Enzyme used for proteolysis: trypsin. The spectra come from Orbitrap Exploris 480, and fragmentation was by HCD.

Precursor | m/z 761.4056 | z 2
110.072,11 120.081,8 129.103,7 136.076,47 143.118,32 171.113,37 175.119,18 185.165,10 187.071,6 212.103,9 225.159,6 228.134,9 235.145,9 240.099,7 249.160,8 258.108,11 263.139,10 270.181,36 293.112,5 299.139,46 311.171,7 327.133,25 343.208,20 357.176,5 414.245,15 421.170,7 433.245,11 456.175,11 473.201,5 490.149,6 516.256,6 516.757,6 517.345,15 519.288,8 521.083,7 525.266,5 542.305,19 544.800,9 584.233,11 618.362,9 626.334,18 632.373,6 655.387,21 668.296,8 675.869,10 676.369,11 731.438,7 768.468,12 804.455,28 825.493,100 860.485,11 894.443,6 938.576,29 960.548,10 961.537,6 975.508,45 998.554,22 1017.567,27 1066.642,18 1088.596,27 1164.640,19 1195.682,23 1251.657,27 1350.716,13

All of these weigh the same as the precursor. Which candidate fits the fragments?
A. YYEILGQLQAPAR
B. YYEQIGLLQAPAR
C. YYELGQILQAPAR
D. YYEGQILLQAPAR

B; YYEQIGLLQAPAR. Matched b and y ion counts: 9 for A, 13 for B, 10 for C and 10 for D.

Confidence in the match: 0.99
Peak assignments: y1 +R 175.119 | y3 +PA 343.208 | y4 +A 414.245 | y5 +Q 542.305 | y6 +L 655.387 | y7 +L 768.468 | y8 +G 825.493 | y9 +I 938.576 | y10 +Q 1066.642 | y11 +E 1195.682 | b2 +YY 327.133 | b3 +E 456.175 | b4 +Q 584.233 | a2 299.139 | int. YEQ 421.170 | immonium Y 136.076